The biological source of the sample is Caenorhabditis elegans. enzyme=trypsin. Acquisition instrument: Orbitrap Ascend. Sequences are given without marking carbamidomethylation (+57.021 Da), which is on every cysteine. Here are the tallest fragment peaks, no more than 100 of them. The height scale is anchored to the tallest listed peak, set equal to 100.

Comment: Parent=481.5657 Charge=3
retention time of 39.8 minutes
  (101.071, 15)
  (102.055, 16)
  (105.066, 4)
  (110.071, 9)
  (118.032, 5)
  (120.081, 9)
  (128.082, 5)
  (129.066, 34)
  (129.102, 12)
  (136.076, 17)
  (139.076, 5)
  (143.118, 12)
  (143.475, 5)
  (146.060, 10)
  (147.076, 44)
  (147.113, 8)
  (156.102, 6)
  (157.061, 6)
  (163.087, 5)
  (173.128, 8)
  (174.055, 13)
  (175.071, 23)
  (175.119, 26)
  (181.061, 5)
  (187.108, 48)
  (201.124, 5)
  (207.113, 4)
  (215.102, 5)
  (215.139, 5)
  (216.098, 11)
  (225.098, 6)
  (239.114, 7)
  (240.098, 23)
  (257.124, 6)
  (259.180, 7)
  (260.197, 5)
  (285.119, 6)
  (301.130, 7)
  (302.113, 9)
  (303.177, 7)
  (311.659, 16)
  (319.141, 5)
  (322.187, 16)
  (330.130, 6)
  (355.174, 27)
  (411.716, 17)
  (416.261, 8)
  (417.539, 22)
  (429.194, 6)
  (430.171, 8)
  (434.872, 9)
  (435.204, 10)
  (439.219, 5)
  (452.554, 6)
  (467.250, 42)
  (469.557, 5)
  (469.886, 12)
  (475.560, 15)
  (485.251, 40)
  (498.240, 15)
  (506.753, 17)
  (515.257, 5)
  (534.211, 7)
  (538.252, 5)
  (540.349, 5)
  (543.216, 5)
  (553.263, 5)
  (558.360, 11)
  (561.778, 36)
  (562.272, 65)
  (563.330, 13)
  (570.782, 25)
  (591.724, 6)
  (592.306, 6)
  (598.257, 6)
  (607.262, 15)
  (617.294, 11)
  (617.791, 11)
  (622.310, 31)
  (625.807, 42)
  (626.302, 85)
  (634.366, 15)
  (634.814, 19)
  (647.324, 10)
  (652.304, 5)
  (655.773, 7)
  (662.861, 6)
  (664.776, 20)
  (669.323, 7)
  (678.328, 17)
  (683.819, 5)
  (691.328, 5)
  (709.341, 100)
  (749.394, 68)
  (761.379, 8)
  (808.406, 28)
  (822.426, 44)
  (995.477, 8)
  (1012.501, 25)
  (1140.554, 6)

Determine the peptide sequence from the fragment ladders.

In neutral form, the 3+ precursor at m/z 481.5657 has a mass of 1441.675 Da.

The y series goes from the C-terminus, and its starting value is water plus a proton (19.018):
y1 175.119: +156.101 = R
y2 322.187: +147.068 = F
y3 485.251: +163.064 = Y
y4 622.310: +137.059 = H
y5 709.341: +87.031 = S
y6 822.426: +113.085 = L/I
y7 1012.501: +190.075 = W(+3.99)
y8 1140.554: +128.053 = Q
Gap between the last y ion and the whole peptide (MH+): 302.13 = residues not identified by this step

So far the sequence reads [302.13 Da]QW(kyn)LSHYFR, with masses in place of the unread parts. L stands for leucine or isoleucine, which have the same mass.

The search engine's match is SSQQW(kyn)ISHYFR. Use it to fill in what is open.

Gap 302.13 -> SSQ (302.123)
Calculated mass 1441.674 Da; observed 1441.675 Da.

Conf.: 90%
Fragment assignments:
101.071: immonium Q
110.071: immonium H
120.081: immonium F
136.076: immonium Y
147.076: a2
157.061: b2-H2O
173.128: int IS-CO
175.071: b2
175.119: y1
201.124: int IS
216.098: int SQ
225.098: int SH
257.124: int QQ
285.119: b3-H2O
301.130: int HY
311.659: y4^2
319.141: int QW(kyn)
322.187: y2
355.174: y5^2
411.716: y6^2
452.554: y10^3
475.560: parent-H2O^3
485.251: y3
498.240: y7-NH3^2
506.753: y7^2
561.778: y8-H2O^2
562.272: y8-NH3^2
570.782: y8^2
622.310: y4
625.807: y9-H2O^2
626.302: y9-NH3^2
634.814: y9^2
669.323: y10-H2O^2
678.328: y10^2
691.328: y5-H2O
709.341: y5
822.426: y6
995.477: y7-NH3
1012.501: y7
1140.554: y8